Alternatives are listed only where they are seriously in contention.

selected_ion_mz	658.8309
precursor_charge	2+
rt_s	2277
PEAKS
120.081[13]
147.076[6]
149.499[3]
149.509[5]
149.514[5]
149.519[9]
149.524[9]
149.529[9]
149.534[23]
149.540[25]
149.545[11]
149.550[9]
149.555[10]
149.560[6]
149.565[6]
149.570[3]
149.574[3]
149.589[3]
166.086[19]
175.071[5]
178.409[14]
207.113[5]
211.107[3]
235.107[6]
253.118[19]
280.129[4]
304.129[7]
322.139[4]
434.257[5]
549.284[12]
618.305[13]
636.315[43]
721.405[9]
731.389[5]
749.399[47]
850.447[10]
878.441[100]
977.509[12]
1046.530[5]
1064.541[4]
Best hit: [+304.2071]-EDSLEVSSF
Probability: 99%
Formula: C51[13C]7H90N10[15N]2O22; Calculated mass: 1315.6468 Da; Precursor mass error: +0.3 ppm; Explained intensity: 66%; Bond coverage: 8 of 8; Taxon: Homo sapiens; Order taken from the database: none
Peak labels: b5 = 878.44; b4 = 749.40; b3 = 636.32; y1 = 166.09; y2 = 253.12; F immonium = 120.08; b3-H2O = 618.31; b2 = 549.28; b6 = 977.51; a5 = 850.45; a4 = 721.41; internal SS-CO = 147.08; y2-H2O = 235.11; b1 = 434.26; b4-H2O = 731.39; b7-H2O = 1046.53; internal SS = 175.07; b7 = 1064.54; y3-H2O = 322.14

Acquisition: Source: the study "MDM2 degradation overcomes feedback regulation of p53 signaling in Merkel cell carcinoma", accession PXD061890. Taxon: Homo sapiens. Digestion protease: trypsin. MS2 spectra: HCD, acquired on Orbitrap Fusion Lumos.